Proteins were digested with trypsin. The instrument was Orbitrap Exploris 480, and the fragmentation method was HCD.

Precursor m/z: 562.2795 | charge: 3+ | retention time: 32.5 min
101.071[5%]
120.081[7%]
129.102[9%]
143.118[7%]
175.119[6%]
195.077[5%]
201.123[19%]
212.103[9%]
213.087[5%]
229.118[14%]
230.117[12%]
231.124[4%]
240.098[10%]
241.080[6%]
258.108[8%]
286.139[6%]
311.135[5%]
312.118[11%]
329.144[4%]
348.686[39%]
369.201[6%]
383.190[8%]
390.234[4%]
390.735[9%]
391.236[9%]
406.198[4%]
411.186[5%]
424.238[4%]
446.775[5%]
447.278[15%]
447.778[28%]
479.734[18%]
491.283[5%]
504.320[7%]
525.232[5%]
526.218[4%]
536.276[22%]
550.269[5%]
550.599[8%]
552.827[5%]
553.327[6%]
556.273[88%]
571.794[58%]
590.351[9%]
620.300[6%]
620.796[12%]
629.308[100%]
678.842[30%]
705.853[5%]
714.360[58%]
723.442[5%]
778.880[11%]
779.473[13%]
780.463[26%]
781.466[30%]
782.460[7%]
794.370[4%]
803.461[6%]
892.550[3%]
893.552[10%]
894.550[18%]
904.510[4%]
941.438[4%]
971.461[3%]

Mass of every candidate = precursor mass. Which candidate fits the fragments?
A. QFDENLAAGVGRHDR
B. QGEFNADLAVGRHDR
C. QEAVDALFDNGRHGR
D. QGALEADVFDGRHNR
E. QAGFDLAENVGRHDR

Answer: C (QEAVDALFDNGRHGR).

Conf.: 0.99
Fragment annotation: 629.308 is y11 2+, 556.273 is prec-H2O 3+, 571.794 is y10 2+, 714.360 is y13 2+, 348.686 is y6 2+, 678.842 is y12 2+, 536.276 is y9 2+, 479.734 is y8 2+, 620.796 is y11-NH3 2+, 312.118 is b3-NH3, 778.880 is y14 2+, 240.098 is b2-H2O, 258.108 is b2, 120.081 is imm(F), 175.119 is y1, 241.080 is b2-NH3, 286.139 is internal AVD, 369.201 is y3, 620.300 is y11-H2O 2+, 525.232 is b5-H2O, 101.071 is a1, 705.853 is y13-NH3 2+, 411.186 is b4-NH3, 311.135 is b3-H2O, 329.144 is b3, 526.218 is b5-NH3, 941.438 is y8-NH3, 406.198 is y7 2+, 794.370 is y7-NH3